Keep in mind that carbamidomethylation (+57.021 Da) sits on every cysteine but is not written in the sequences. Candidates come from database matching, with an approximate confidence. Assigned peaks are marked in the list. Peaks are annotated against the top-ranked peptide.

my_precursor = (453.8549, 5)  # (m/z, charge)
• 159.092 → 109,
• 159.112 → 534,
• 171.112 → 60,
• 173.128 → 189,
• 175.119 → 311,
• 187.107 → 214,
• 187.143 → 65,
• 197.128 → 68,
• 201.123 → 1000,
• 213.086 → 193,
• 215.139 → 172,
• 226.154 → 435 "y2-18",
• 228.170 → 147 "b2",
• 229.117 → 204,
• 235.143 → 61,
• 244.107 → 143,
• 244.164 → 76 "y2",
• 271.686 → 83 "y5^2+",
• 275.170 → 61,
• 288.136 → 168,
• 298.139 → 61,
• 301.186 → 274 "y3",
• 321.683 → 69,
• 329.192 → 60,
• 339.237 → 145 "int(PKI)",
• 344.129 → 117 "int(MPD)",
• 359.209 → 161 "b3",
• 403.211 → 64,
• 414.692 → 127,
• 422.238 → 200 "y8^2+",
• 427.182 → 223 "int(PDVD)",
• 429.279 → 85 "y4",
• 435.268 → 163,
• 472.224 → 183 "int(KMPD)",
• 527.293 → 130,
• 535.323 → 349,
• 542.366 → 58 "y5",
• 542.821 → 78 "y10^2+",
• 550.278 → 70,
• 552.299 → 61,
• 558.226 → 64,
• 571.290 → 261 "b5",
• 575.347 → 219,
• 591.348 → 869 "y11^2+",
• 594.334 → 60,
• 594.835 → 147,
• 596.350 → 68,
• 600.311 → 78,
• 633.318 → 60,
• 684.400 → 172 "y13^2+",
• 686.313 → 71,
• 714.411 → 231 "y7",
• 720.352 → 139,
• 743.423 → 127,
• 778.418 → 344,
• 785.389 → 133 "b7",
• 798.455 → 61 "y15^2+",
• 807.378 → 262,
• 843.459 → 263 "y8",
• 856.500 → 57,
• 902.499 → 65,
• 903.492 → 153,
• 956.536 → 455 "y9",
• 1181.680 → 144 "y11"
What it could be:
* VKMPDVDISVPKIEGDLKGPK [99%]
Modified residues: none
Molecular formula: C101H173N25O31S
Precursor mass error: -3.0 ppm
Matched intensity: 42%
Cleavages seen: 15 of 20
Protein match: Neuroblast differentiation-associated protein AHNAK (AHNAK, Q09666)
Location: 5143-5163
Protein's organism: Homo sapiens
Neutral mass: 2264.238 Da
Stretches of unproven order: V1-K2, P4-D5, S9-V10, G15-D16, P20-K21

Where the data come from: The sample was prepared from Homo sapiens. Sample details: clinical group: rheumatoid arthritis; material: CD4+ T cells; treatment: tocilizumab; time: 4 months; method: LC-MS/MS Q Exactive. Proteins were cut into peptides with trypsin. Fragmentation was done with HCD.